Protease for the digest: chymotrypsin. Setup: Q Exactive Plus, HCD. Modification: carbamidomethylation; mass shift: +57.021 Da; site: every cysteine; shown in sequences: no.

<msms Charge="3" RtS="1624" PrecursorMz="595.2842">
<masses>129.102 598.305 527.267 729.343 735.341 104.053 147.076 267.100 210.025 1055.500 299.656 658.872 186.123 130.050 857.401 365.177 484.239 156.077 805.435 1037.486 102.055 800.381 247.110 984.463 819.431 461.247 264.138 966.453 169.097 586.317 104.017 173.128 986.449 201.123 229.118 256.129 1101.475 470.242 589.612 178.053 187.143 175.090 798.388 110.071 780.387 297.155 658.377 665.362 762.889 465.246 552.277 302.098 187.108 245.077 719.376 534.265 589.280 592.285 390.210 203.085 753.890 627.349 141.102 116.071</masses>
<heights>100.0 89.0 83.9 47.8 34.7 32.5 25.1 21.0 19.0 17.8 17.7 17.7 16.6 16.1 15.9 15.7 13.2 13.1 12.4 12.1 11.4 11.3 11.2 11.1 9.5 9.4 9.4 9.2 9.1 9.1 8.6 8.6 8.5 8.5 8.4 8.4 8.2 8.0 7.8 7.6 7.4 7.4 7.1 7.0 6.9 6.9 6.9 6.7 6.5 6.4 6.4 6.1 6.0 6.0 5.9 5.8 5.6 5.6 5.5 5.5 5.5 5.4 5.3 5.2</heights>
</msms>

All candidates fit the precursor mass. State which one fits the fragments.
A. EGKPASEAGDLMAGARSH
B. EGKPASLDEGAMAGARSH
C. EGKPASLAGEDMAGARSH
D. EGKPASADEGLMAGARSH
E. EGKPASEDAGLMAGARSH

B, EGKPASLDEGAMAGARSH.

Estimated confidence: 99%
Fragment matches:
ion	m/z
a1	102.055
M immonium	104.053
H immonium	110.071
int. PA-CO	141.102
y1	156.077
int. PA	169.097
int. SL-CO	173.128
int. AM-CO	175.090
int. GK	186.123
int. SL	201.123
int. AM	203.085
int. LD	229.118
int. DE	245.077
int. PAS	256.129
y5^2	264.138
b3-H2O	297.155
y6^2	299.656
int. DEG	302.098
y7^2	365.177
b5-H2O	465.246
y4	470.242
int. PASLD	484.239
y5	527.267
b6-H2O	552.277
precursor-H2O^3	589.280
precursor-NH3^3	589.612
y6	598.305
b7-H2O	665.362
y7	729.343
y15^2	735.341
b8-H2O	780.387
y8	800.381
y9	857.401
b10-H2O	966.453
b10	984.463
y10	986.449
b11-H2O	1037.486
b11	1055.500
y11	1101.475